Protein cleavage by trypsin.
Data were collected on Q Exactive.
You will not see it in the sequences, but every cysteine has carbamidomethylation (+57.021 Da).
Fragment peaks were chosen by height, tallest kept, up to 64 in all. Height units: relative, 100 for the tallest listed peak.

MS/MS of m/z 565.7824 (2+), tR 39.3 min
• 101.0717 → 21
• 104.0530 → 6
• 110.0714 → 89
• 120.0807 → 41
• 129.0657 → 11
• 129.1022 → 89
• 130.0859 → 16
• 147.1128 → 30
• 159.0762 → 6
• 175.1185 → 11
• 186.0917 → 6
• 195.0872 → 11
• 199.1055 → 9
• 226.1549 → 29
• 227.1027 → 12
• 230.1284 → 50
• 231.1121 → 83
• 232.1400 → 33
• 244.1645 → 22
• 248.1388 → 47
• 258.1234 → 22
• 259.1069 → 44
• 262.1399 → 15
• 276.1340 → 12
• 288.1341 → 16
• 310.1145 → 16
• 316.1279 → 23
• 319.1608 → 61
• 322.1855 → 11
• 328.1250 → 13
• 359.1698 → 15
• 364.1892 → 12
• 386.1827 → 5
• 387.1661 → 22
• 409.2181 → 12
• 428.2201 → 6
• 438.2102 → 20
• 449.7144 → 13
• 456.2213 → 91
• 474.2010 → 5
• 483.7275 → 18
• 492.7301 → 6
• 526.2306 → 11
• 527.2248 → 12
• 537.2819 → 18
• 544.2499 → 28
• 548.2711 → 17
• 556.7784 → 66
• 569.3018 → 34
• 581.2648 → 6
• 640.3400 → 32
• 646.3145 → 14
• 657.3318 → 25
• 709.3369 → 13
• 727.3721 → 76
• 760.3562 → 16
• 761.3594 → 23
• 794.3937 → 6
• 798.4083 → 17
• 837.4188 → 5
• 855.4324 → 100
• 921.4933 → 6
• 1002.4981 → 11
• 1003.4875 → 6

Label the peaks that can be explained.
y1 +K at 147.11; y2 +D at 262.14; y3 +G at 319.16; y4 +H at 456.22; y5 +I at 569.30; y6 +A at 640.34; y7 +S at 727.37; y7^2+ at 364.19; y8 +A at 798.41; y9 +G at 855.43; y9^2+ at 428.22; y10 +F at 1002.50; b2 +QF at 276.13; b10^2+ at 492.73; y1-H2O at 129.10; y1-NH3 at 130.09; y4-H2O at 438.21; y9-H2O at 837.42; b2-H2O at 258.12; b2-NH3 at 259.11; b3-NH3 at 316.13; b4-H2O at 386.18; b4-NH3 at 387.17; b5-NH3 at 474.20; b6-H2O at 544.25; b7-H2O at 657.33; b8-H2O at 794.39; b10-H2O^2+ at 483.73; a1 at 101.07; a2 at 248.14; prec-H2O^2+ at 556.78; int. GA at 129.07; int. AS at 159.08; int. HG at 195.09; int. HGD at 310.11; int. AIH at 322.19; int. SAIH at 409.22; H immonium at 110.07; F immonium at 120.08

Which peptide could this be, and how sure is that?
QFGASAIHGDK
Conf.: firm, 99%

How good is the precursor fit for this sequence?
The error is -1.2 ppm relative to the theoretical m/z of 565.7831.